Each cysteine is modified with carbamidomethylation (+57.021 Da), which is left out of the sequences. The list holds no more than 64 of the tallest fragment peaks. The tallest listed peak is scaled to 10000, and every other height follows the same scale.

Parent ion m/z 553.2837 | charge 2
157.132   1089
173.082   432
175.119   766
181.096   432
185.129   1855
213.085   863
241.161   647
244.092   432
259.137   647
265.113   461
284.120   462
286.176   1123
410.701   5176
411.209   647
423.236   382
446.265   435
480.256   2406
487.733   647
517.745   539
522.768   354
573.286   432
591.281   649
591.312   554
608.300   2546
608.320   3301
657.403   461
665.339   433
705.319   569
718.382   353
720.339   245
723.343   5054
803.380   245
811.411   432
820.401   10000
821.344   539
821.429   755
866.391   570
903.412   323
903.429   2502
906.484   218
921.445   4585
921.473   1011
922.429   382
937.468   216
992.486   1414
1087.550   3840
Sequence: LATPDQGFTR [99%]
Modified residues: none
Calculated monoisotopic mass: 1104.5564 Da
Error: -3.2 ppm
Intensity explained: 74%
Backbone bonds with an ion: 8 of 9
Peak labels:
157.132 a2
175.119 y1
185.129 b2
213.085 internal-PD
244.092 internal-DQ
259.137 y2-NH3
286.176 b3
410.701 y7++
423.236 y3
480.256 y4
487.733 y9-H2O++
591.281 y5-NH3
608.300 b6-H2O
608.320 y5
723.343 y6
803.380 y7-NH3
820.401 y7
903.429 y8-H2O
921.445 y8
992.486 y9

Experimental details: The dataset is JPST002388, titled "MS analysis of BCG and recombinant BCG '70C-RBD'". The sample: organism: Mycobacterium bovis BCG; medium: Sauton medium; extract: SDS-PAGE gel band, in-gel trypsin digest. The peptides result from digestion with trypsin. The peptides were measured on TripleTOF 5600.